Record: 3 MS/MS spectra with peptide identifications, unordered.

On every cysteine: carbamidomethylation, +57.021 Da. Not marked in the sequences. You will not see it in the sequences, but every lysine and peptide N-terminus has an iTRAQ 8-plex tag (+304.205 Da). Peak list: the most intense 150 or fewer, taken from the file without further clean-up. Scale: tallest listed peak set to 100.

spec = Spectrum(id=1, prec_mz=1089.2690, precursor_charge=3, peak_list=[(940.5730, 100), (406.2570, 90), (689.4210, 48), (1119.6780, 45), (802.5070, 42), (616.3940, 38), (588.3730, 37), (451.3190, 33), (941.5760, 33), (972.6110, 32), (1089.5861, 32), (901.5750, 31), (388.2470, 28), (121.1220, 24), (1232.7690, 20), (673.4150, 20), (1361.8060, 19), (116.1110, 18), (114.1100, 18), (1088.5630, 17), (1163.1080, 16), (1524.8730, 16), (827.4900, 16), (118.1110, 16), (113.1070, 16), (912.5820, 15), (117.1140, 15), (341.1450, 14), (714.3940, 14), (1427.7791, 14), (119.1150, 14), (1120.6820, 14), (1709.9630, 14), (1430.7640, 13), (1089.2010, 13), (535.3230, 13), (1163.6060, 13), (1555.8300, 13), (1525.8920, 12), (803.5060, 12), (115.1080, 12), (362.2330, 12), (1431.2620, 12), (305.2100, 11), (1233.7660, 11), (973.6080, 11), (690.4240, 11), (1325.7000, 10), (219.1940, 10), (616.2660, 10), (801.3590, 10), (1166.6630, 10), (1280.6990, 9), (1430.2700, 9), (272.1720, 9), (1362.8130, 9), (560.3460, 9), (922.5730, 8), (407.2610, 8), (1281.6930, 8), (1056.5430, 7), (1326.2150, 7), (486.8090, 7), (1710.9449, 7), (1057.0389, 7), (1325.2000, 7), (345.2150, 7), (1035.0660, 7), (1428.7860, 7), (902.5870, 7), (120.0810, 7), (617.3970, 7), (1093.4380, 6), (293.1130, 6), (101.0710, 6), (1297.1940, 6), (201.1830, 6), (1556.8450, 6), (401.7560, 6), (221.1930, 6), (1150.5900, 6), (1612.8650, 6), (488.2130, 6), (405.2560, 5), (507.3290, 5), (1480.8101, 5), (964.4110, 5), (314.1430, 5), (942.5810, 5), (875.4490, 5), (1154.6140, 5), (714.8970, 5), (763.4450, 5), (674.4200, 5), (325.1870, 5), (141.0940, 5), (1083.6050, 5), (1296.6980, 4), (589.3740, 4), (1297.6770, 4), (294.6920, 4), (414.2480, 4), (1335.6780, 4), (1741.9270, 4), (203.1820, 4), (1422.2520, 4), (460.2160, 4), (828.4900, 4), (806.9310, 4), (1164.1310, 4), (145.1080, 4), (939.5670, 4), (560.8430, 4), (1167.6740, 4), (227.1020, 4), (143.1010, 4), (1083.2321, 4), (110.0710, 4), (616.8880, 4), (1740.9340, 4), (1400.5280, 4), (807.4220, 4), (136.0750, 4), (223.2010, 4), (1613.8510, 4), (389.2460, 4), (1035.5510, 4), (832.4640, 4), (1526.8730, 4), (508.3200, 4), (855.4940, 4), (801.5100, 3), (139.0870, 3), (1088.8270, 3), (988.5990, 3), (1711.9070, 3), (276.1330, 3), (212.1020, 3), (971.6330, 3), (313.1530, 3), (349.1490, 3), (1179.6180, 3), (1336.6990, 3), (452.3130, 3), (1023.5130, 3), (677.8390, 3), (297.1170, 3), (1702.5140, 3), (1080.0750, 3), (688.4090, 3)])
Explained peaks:
m/z 451.3190: y1 +K
m/z 588.3730: y2 +H
m/z 294.6920: y2²⁺
m/z 689.4210: y3 +T
m/z 345.2150: y3²⁺
m/z 802.5070: y4 +I
m/z 401.7560: y4²⁺
m/z 901.5750: y5 +V
m/z 972.6110: y6 +A
m/z 486.8090: y6²⁺
m/z 1119.6780: y7 +F
m/z 560.3460: y7²⁺
m/z 1232.7690: y8 +L
m/z 616.8880: y8²⁺
m/z 1361.8060: y9 +E
m/z 1524.8730: y10 +Y
m/z 1709.9630: y12 +GQ
m/z 1163.1080: y17²⁺
m/z 1296.6980: y20²⁺ +PGL
m/z 1325.2000: y21²⁺ +G
m/z 1430.2700: y23²⁺ +PI
m/z 406.2570: b1 +T
m/z 616.3940: b3 +PI
m/z 673.4150: b4 +G
m/z 827.4900: b6 +PG
m/z 940.5730: b7 +L
m/z 1166.6630: b9 +PE
m/z 1280.6990: b10 +N
m/z 1427.7791: b11 +F
m/z 1555.8300: b12 +Q
m/z 1612.8650: b13 +G
m/z 1740.9340: b14 +Q
m/z 1154.6140: y17-NH3²⁺
m/z 922.5730: b7-H2O
m/z 912.5820: a7
m/z 212.1020: GPG internal
m/z 227.1020: PE internal
m/z 276.1330: FQ internal
m/z 293.1130: YE internal
m/z 314.1430: QGQ internal
m/z 325.1870: IGPG internal
m/z 341.1450: PEN internal
m/z 349.1490: GQY internal
m/z 488.2130: PENF internal
m/z 535.3230: PIGPGL internal
m/z 101.0710: imm. Q
m/z 110.0710: imm. H
m/z 136.0750: imm. Y
m/z 305.2100: tag ion
m/z 113.1070: reporter
m/z 114.1100: reporter
m/z 115.1080: reporter
m/z 116.1110: reporter
m/z 117.1140: reporter
m/z 118.1110: reporter
m/z 119.1150: reporter
m/z 121.1220: reporter
m/z 407.2610: b1 isotope
m/z 560.8430: y7²⁺ isotope
m/z 589.3740: y2 isotope
m/z 617.3970: b3 isotope
m/z 674.4200: b4 isotope
m/z 690.4240: y3 isotope
m/z 803.5060: y4 isotope
m/z 828.4900: b6 isotope
m/z 941.5760: b7 isotope
m/z 942.5810: b7 2nd isotope
m/z 973.6080: y6 isotope
m/z 1120.6820: y7 isotope
m/z 1163.6060: y17²⁺ isotope
m/z 1167.6740: b9 isotope
m/z 1233.7660: y8 isotope
m/z 1281.6930: b10 isotope
m/z 1297.1940: y20²⁺ isotope
m/z 1325.7000: y21²⁺ isotope
m/z 1362.8130: y9 isotope
m/z 1428.7860: b11 isotope
m/z 1430.7640: y23²⁺ isotope
m/z 1431.2620: y23²⁺ 2nd isotope
m/z 1556.8450: b12 isotope
m/z 1741.9270: b14 isotope
Best candidate: TPIGPGLPENFQGQYELFAVITHK isolated at M+1 (prob. 99%)
Monoisotopic mass: 3263.7804 Da | Order taken from the database: P2-I3, P5-G6, P8-E9

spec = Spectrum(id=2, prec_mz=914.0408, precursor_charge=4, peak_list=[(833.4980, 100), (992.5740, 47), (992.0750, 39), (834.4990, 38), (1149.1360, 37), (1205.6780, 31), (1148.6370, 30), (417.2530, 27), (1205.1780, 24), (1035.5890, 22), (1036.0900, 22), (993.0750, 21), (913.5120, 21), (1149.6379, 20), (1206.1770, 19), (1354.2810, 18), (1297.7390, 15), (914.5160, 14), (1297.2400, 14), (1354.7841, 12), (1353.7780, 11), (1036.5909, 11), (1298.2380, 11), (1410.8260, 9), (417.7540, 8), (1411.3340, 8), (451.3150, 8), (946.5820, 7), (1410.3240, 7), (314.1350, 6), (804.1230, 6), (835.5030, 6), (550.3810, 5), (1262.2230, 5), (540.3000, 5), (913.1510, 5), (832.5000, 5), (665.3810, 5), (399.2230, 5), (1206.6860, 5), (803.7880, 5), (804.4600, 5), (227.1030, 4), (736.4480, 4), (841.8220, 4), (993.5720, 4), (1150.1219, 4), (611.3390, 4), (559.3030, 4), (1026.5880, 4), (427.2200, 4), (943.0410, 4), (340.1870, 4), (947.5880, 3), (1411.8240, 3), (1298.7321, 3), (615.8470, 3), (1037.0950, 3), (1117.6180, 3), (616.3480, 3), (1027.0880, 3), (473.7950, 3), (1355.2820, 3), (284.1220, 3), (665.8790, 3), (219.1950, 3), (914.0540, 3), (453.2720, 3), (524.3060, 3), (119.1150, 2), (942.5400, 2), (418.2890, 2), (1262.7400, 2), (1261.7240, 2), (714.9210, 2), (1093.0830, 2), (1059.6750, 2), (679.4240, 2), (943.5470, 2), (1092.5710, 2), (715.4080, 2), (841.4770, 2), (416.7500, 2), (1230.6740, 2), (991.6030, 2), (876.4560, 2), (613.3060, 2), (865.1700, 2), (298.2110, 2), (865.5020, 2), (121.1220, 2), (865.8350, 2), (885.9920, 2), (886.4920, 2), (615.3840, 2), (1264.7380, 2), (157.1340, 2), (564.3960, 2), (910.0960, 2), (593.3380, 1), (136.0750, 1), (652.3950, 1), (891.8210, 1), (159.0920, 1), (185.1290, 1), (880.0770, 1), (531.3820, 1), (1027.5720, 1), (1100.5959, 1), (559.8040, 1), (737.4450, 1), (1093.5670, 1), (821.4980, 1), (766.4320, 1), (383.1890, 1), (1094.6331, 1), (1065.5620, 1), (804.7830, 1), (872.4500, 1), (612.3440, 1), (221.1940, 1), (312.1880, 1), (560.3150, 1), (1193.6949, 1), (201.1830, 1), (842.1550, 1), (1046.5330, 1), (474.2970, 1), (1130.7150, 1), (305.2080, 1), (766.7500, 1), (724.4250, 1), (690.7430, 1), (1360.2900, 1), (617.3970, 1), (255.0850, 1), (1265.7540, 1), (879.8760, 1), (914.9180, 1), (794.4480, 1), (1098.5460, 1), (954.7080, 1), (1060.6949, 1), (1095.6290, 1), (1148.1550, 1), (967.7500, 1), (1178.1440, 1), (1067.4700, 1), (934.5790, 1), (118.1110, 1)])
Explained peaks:
m/z 451.3150: y1 +K
m/z 550.3810: y2 +V
m/z 679.4240: y3 +E
m/z 736.4480: y4 +G
m/z 833.4980: y5 +P
m/z 417.2530: y5²⁺
m/z 946.5820: y6 +I
m/z 473.7950: y6²⁺
m/z 1059.6750: y7 +L
m/z 1130.7150: y8 +A
m/z 418.2890: b1 +L
m/z 531.3820: b2 +L
m/z 1117.6180: b8
m/z 1230.6740: b9 +L
m/z 885.9920: b14²⁺
m/z 942.5400: b15²⁺ +L
m/z 992.0750: b16²⁺ +V
m/z 1035.5890: b17²⁺ +S
m/z 1148.6370: b19²⁺ +PE
m/z 1205.1780: b20²⁺ +I
m/z 1261.7240: b21²⁺ +L
m/z 1297.2400: b22²⁺ +A
m/z 1353.7780: b23²⁺ +L
m/z 1410.3240: b24²⁺ +I
m/z 1026.5880: b17-H2O²⁺
m/z 157.1340: AL-CO internal
m/z 185.1290: AL internal
m/z 227.1030: PE internal
m/z 284.1220: PDA internal
m/z 298.2110: ILA internal
m/z 314.1350: SPE internal
m/z 340.1870: PEI internal
m/z 383.1890: PGEV internal
m/z 399.2230: DALV internal
m/z 427.2200: SPEI internal
m/z 453.2720: PEIL internal
m/z 524.3060: PEILA internal
m/z 118.1110: reporter
m/z 119.1150: reporter
m/z 121.1220: reporter
m/z 417.7540: y5²⁺ isotope
m/z 474.2970: y6²⁺ isotope
m/z 737.4450: y4 isotope
m/z 834.4990: y5 isotope
m/z 835.5030: y5 2nd isotope
m/z 886.4920: b14²⁺ isotope
m/z 943.0410: b15²⁺ isotope
m/z 943.5470: b15²⁺ 2nd isotope
m/z 947.5880: y6 isotope
m/z 992.5740: b16²⁺ isotope
m/z 993.0750: b16²⁺ 2nd isotope
m/z 993.5720: b16²⁺ 3rd isotope
m/z 1027.0880: b17-H2O²⁺ isotope
m/z 1036.0900: b17²⁺ isotope
m/z 1036.5909: b17²⁺ 2nd isotope
m/z 1037.0950: b17²⁺ 3rd isotope
m/z 1149.1360: b19²⁺ isotope
m/z 1149.6379: b19²⁺ 2nd isotope
m/z 1205.6780: b20²⁺ isotope
m/z 1206.1770: b20²⁺ 2nd isotope
m/z 1206.6860: b20²⁺ 3rd isotope
m/z 1262.2230: b21²⁺ isotope
m/z 1297.7390: b22²⁺ isotope
m/z 1298.2380: b22²⁺ 2nd isotope
m/z 1298.7321: b22²⁺ 3rd isotope
m/z 1354.2810: b23²⁺ isotope
m/z 1354.7841: b23²⁺ 2nd isotope
m/z 1355.2820: b23²⁺ 3rd isotope
m/z 1410.8260: b24²⁺ isotope
m/z 1411.3340: b24²⁺ 2nd isotope
m/z 1411.8240: b24²⁺ 3rd isotope
Best candidate: LLTSDPDALVVADRLVSPEILALIPGEVK isolated at M+1 (prob. 99%)
Monoisotopic mass: 3651.1324 Da | Order taken from the database: T3-A8, V10-R14, P18-E19

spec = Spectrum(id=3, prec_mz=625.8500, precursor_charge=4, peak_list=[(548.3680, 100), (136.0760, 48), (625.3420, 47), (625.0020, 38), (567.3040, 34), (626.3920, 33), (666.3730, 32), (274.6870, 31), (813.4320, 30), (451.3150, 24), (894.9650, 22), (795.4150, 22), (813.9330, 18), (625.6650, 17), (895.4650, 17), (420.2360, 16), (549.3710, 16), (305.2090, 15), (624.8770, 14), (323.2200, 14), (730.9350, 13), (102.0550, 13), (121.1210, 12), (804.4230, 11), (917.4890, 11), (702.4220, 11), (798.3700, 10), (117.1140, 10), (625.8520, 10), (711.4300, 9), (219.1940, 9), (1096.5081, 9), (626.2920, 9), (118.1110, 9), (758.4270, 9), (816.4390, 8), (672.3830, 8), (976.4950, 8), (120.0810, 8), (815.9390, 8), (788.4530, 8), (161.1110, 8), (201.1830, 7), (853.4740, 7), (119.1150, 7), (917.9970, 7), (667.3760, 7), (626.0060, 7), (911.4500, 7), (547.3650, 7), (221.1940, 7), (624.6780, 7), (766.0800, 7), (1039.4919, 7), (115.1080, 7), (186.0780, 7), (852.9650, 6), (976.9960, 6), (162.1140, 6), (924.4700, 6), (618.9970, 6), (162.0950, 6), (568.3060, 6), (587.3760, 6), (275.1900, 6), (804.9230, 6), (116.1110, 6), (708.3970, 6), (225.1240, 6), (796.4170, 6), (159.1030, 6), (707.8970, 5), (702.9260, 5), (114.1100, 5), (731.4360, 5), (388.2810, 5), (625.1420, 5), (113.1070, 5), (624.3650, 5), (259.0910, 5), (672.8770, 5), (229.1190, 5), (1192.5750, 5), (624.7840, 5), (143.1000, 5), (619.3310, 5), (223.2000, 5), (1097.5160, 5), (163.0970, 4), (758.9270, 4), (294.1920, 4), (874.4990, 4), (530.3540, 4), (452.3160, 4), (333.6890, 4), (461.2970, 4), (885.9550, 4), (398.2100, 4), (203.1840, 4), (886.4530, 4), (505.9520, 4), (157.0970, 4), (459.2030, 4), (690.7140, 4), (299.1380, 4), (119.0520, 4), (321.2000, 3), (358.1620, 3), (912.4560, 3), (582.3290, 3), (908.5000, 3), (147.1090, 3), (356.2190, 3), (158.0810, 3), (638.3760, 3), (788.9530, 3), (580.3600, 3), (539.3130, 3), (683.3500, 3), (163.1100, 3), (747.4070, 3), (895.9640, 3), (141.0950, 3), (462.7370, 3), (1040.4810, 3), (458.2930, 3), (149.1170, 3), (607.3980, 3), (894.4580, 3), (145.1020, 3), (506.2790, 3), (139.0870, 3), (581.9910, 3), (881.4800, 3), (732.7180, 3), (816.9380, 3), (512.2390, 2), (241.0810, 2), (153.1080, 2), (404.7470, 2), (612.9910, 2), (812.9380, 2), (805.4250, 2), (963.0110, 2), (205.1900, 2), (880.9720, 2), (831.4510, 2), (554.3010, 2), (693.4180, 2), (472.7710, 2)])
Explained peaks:
m/z 451.3150: y1 +K
m/z 548.3680: y2 +P
m/z 274.6870: y2²⁺
m/z 711.4300: y3 +Y
m/z 356.2190: y3²⁺
m/z 874.4990: y4 +Y
m/z 702.4220: y6²⁺ +PK
m/z 730.9350: y7²⁺ +G
m/z 788.4530: y8²⁺ +D
m/z 852.9650: y9²⁺ +E
m/z 917.4890: y10²⁺ +E
m/z 420.2360: b1 +D
m/z 567.3040: b2 +F
m/z 666.3730: b3 +V
m/z 795.4150: b4 +E
m/z 924.4700: b5 +E
m/z 1039.4919: b6 +D
m/z 1096.5081: b7 +G
m/z 813.4320: b9²⁺ +PK
m/z 894.9650: b10²⁺ +Y
m/z 976.4950: b11²⁺ +Y
m/z 530.3540: y2-H2O
m/z 693.4180: y3-H2O
m/z 804.4230: b9-H2O²⁺
m/z 885.9550: b10-H2O²⁺
m/z 539.3130: a2
m/z 638.3760: a3
m/z 229.1190: VE internal
m/z 241.0810: EE-H2O internal
m/z 259.0910: EE internal
m/z 358.1620: VEE internal
m/z 587.3760: GPK internal
m/z 102.0550: imm. E
m/z 136.0760: imm. Y
m/z 305.2090: tag ion
m/z 113.1070: reporter
m/z 114.1100: reporter
m/z 115.1080: reporter
m/z 116.1110: reporter
m/z 117.1140: reporter
m/z 118.1110: reporter
m/z 119.1150: reporter
m/z 121.1210: reporter
m/z 275.1900: y2²⁺ isotope
m/z 452.3160: y1 isotope
m/z 549.3710: y2 isotope
m/z 568.3060: b2 isotope
m/z 667.3760: b3 isotope
m/z 702.9260: y6²⁺ isotope
m/z 731.4360: y7²⁺ isotope
m/z 788.9530: y8²⁺ isotope
m/z 796.4170: b4 isotope
m/z 804.9230: b9-H2O²⁺ isotope
m/z 805.4250: b9-H2O²⁺ 2nd isotope
m/z 813.9330: b9²⁺ isotope
m/z 853.4740: y9²⁺ isotope
m/z 886.4530: b10-H2O²⁺ isotope
m/z 895.4650: b10²⁺ isotope
m/z 895.9640: b10²⁺ 2nd isotope
m/z 917.9970: y10²⁺ isotope
m/z 976.9960: b11²⁺ isotope
m/z 1097.5160: b7 isotope
Best candidate: DFVEEDGPKYYPK isolated at M+1 (prob. 99%)
Monoisotopic mass: 2498.3461 Da | Order taken from the database: P8-K9

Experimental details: Origin (species): Phaeodactylum tricornutum. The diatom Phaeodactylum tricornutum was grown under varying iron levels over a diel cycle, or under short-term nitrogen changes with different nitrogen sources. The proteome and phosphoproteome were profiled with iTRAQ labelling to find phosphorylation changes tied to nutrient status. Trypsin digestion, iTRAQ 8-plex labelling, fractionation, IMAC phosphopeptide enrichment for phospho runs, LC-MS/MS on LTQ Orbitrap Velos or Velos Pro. The enzyme used for digestion was trypsin. Spectrometer: LTQ Orbitrap Velos.